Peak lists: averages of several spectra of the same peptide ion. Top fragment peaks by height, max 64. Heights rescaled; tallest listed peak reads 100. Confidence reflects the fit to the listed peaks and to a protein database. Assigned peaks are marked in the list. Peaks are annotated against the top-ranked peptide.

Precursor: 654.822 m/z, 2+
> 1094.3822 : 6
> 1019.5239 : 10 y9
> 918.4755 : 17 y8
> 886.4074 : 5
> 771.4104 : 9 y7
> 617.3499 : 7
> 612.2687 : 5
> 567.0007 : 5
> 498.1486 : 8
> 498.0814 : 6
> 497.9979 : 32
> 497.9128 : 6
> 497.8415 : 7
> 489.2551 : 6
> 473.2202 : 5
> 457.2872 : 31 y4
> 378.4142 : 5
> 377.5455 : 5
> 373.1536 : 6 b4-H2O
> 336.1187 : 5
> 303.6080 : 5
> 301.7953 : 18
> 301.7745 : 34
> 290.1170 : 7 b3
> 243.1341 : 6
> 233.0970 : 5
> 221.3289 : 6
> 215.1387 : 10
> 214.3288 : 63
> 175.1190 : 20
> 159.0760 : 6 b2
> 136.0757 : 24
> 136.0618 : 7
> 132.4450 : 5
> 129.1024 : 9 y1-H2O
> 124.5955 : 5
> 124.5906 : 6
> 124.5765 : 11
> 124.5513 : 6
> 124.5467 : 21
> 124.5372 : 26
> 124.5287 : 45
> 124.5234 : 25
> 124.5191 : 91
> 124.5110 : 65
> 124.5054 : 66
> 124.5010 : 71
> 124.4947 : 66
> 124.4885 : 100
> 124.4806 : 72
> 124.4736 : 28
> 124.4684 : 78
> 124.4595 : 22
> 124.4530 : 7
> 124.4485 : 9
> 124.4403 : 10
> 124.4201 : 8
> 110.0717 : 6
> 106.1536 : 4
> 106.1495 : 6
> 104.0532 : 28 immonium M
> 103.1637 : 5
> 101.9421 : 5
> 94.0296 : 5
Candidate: TGMTFDAQPGRK
Reliability: 0.90
Also possible: none found
Calculated monoisotopic mass: 1307.6292 Da
Organism: Escherichia coli
Residues whose order the peaks leave open: T1-G2, D6-Q8, P9-K12

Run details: Sample organism: Escherichia coli. Tandem mass spectra were obtained by HCD.